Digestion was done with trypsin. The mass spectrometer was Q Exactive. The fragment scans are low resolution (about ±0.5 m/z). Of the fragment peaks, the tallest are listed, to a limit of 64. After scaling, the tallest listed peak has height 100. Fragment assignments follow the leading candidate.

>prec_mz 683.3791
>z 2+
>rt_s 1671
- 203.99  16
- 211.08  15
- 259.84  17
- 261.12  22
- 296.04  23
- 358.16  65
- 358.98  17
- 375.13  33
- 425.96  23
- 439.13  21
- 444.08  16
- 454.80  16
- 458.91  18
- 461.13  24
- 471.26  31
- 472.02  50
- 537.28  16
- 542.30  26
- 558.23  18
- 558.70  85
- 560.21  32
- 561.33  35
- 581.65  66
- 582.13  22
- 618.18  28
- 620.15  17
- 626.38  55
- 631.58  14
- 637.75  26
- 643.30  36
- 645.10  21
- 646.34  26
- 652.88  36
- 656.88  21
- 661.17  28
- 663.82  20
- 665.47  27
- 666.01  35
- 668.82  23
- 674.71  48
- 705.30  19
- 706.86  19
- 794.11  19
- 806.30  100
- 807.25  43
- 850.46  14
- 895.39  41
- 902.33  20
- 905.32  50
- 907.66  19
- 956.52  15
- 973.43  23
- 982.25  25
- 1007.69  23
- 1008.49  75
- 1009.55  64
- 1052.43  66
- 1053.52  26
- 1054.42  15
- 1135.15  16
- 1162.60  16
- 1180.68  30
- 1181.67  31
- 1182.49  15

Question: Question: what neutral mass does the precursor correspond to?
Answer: Taking the proton mass 1.00728 off the m/z and then multiplying by 2 gives 1364.744 Da.

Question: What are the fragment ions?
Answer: y(2) (261.12); y(3) (358.16); y(4) (471.26); y(5) (618.18); y(6) (705.30); y(7) (806.30); y(8) (905.32); y(9) (1052.43); y(10) (1180.68); b(4) (461.13); b(5) (560.21); b(6) (661.17); b(8) (895.39); b(9) (1008.49); y(10)-H2O (1162.60); b(3)-H2O (296.04); b(4)-NH3 (444.08); b(5)-H2O (542.30); b(6)-H2O (643.30); prec-H2O^2+ (674.71); y(3) isotope (358.98); y(7) isotope (807.25); y(9) isotope (1053.52)

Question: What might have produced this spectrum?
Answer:
1. GKQFVTSFLPNK (prob. 0.99)

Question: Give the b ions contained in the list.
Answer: b4, b5, b6, b8 and b9.

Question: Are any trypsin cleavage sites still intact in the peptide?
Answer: Cleavage was missed after K2, for a total of 1.